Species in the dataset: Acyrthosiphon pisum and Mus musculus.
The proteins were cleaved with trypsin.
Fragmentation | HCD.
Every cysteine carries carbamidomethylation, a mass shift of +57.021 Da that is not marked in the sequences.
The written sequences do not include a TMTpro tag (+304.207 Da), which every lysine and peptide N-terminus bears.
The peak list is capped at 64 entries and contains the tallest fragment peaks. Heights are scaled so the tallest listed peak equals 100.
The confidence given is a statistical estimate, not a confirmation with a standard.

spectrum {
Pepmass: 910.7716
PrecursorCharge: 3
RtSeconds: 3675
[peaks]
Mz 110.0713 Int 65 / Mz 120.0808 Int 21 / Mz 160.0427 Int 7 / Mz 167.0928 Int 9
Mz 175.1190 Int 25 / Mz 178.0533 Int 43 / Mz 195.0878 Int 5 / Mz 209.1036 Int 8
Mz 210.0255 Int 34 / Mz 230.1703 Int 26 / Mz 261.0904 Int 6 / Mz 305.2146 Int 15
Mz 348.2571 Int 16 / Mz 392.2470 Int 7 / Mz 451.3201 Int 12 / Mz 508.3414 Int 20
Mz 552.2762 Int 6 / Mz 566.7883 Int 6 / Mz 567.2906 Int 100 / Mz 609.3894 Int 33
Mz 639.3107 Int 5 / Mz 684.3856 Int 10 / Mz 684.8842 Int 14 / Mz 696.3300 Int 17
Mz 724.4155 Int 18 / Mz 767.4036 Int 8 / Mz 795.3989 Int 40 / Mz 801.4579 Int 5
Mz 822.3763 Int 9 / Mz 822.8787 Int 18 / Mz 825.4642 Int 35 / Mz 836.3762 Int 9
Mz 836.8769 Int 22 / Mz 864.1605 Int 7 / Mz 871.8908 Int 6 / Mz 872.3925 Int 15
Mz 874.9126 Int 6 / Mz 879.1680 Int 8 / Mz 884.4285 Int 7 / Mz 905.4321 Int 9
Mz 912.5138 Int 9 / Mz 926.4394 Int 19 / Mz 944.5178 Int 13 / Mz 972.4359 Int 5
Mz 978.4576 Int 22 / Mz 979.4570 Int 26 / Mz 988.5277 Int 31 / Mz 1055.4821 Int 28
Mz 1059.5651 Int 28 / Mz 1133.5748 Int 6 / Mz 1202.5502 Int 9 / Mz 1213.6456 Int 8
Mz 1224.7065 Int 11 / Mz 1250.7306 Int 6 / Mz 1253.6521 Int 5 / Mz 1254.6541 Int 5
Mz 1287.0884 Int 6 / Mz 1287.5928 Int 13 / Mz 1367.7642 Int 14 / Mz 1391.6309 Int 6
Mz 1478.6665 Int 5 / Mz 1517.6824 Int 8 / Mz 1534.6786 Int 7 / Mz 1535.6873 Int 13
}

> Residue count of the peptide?
Number of residues: 20.

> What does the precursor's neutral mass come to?
Result 2729.293 Da; calc: (m/z − 1.00728) × 3.

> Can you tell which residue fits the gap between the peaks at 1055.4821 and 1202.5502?
Observed 147.0681, residue mass 147.0684, matched to phenylalanine (F).

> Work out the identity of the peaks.
- y1 +K, 451.3201
- y2 +G, 508.3414
- y3 +T, 609.3894
- y4 +D, 724.4155
- y5 +T, 825.4642
- y6 +Y, 988.5277
- y7 +A, 1059.5651
- y9 +GH, 1253.6521
- b1 +S, 392.2470
- b2 +C, 552.2762
- b3 +S, 639.3107
- b4 +G, 696.3300
- b5 +V, 795.3989
- b6 +M, 926.4394
- b7 +E, 1055.4821
- b8 +F, 1202.5502
- b12, 1534.6786
- b13²⁺ +H, 836.3762
- b14²⁺ +A, 871.8908
- a5, 767.4036
- int(GH-CO), 167.0928
- int(GH), 195.0878
- int(HA), 209.1036
- int(ME), 261.0904
- H immonium, 110.0713
- F immonium, 120.0808
- cleaved tag, 305.2146
- y9 M+1, 1254.6541

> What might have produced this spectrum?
{"SCSGVMEFSTSGHAYTDTGK": "firm"}